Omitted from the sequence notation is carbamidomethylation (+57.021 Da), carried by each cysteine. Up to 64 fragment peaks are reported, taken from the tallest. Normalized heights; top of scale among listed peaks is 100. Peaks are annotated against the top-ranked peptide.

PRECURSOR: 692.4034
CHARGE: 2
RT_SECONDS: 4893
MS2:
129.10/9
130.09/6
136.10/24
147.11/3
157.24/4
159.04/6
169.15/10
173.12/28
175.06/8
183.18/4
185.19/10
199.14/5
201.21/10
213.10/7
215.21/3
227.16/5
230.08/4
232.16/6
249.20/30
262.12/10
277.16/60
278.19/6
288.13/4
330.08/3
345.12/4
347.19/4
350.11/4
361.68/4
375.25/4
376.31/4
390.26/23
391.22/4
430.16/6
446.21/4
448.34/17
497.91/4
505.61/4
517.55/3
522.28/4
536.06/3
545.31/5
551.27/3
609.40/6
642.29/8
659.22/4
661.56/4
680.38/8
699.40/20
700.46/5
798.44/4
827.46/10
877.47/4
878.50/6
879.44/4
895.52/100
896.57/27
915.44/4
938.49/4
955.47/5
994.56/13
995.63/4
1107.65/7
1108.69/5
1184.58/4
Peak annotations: 175.06 y1; 545.31 y5; 642.29 y6; 699.40 y7; 798.44 y8; 895.52 y9; 448.34 y9++; 994.56 y10; 497.91 y10++; 1107.65 y11; 277.16 b2; 390.26 b3; 896.57 b9; 877.47 y9-H2O; 249.20 a2; 391.22 b3 isotope; 700.46 y7 isotope; 995.63 y10 isotope; 1108.69 y11 isotope
Best candidate: YLIVPVGPGALER
Confidence: 98%
Not ruled out: none close
PTMs: none; Cleavages seen: 9 of 12; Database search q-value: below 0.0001; Protein: Phenazine biosynthesis protein PhzF (MSMEI_6598, I7GGP2); Position in protein: 163-175; Neutral mass: 1382.792 Da; Residues whose order the peaks leave open: Y1-L2, A10-E12

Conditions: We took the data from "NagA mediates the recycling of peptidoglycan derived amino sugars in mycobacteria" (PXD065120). The biological material was derived from Mycolicibacterium smegmatis. Conditions of this sample: material: whole cells; medium: Middlebrook 7H9; time: mid-exponential phase (OD600 0.8); genotype: nagA deletion mutant. Digestion enzyme: trypsin. Instrument used: Orbitrap Fusion. Fragments were measured at unit resolution, so match them within 0.5 m/z.